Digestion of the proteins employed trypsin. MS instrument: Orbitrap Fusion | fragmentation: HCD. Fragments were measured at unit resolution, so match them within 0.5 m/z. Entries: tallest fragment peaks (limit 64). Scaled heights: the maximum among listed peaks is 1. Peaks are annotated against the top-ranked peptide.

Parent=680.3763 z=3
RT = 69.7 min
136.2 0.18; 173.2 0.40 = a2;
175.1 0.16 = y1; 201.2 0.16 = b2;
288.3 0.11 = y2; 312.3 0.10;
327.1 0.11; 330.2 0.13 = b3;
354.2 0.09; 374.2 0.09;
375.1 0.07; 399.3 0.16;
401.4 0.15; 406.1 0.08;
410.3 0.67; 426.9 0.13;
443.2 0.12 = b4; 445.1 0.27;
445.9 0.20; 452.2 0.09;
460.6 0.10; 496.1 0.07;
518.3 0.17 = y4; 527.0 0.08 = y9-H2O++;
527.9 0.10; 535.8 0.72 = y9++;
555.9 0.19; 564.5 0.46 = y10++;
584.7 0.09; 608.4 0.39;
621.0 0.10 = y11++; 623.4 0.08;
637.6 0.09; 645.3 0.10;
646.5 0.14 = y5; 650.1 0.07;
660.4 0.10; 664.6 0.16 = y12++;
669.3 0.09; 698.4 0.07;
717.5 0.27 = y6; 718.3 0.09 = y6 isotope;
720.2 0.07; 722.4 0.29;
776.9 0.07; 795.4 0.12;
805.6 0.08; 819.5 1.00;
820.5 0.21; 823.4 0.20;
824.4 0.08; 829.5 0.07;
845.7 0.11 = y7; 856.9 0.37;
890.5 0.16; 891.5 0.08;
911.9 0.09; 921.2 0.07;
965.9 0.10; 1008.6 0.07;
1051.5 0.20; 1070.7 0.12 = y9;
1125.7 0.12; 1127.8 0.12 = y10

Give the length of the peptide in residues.
The peptide has 19 residues.

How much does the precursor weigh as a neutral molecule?
Using (m/z − 1.00728) × 3, the mass is 2038.107 Da.

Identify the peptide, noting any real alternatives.
#1 VTEIVAVSIGPQQAQETLR - very high, 99%

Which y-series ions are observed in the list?
y1, y2, y4, y5, y6, y7, y9, y10, y11 and y12.

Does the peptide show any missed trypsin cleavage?
No missed sites.

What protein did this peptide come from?
Electron transfer flavoprotein subunit beta (etfB, A0A2N9AUN4), residues 55 to 73; number of other genes with the same peptide: 2.

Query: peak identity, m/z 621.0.
It is y11++ at m/z 621.0: the last 11 residues (IGPQQAQETLR), charge 2+.